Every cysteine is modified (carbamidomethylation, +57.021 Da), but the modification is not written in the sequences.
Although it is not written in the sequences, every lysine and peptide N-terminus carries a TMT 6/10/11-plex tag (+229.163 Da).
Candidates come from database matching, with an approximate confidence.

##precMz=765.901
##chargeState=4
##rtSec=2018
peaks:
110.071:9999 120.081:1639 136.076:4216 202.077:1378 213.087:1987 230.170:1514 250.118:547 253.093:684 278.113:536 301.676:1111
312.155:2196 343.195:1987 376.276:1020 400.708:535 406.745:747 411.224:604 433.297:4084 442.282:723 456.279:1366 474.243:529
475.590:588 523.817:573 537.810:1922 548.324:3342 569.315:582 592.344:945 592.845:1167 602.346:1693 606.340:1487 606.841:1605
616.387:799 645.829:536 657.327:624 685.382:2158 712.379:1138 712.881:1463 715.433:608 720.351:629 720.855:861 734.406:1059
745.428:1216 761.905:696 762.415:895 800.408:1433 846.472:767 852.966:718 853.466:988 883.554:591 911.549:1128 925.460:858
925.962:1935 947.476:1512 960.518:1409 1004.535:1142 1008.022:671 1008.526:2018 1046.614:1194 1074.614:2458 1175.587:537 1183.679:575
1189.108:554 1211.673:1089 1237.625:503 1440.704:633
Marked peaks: 376.276 -> y1 | 433.297 -> y2 | 548.324 -> y3 | 685.382 -> y4 | 343.195 -> y4++ | 800.408 -> y5 | 400.708 -> y5++ | 947.476 -> y6 | 474.243 -> y6++ | 1175.587 -> y8 | 720.351 -> y10++ | 925.460 -> y14++ | 602.346 -> b3 | 301.676 -> b3++ | 715.433 -> b4 | 406.745 -> b5++ | 911.549 -> b6 | 456.279 -> b6++ | 1074.614 -> b7 | 537.810 -> b7++ | 1211.673 -> b8 | 606.340 -> b8++ | 712.379 -> b10++ | 1008.022 -> b15++ | 852.966 -> b13-H2O++ | 853.466 -> b13-NH3++ | 883.554 -> a6 | 1046.614 -> a7 | 1183.679 -> a8 | 213.087 -> internal-PD | 253.093 -> internal-DH | 312.155 -> internal-PDV | 411.224 -> internal-PDVV | 110.071 -> imm. H | 120.081 -> imm. F | 136.076 -> imm. Y | 230.170 -> intact tag | 606.841 -> b8++ isotope | 712.881 -> b10++ isotope | 720.855 -> y10++ isotope
Leading candidate: RTDLPVYHPDVVTYEVFDHDGK
Probability: 0.99
Modified residues: only the fixed ones
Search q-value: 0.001
Residues the ladder does not order: R1-D3, P9-D10, T13-Y14

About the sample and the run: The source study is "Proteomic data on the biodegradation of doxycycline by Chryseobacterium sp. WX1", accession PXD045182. The sample is from Chryseobacterium sp. P567. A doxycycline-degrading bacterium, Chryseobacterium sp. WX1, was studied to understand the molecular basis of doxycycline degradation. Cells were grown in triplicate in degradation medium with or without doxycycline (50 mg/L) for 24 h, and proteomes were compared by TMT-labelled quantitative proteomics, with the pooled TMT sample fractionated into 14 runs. Cells lysed in 8 M urea/1% SDS with sonication, BCA quantified, reduced, alkylated, digested; peptides TMT-labelled, pooled, fractionated by high-pH C18 UPLC; fractions analysed on Orbitrap Exploris 480. Experimental condition: strain: WX1; material: cells; time: 24 h; medium: doxycycline degradation medium. Protease used: trypsin. For these measurements the instrument was Orbitrap Exploris 480 and fragmentation was done by HCD.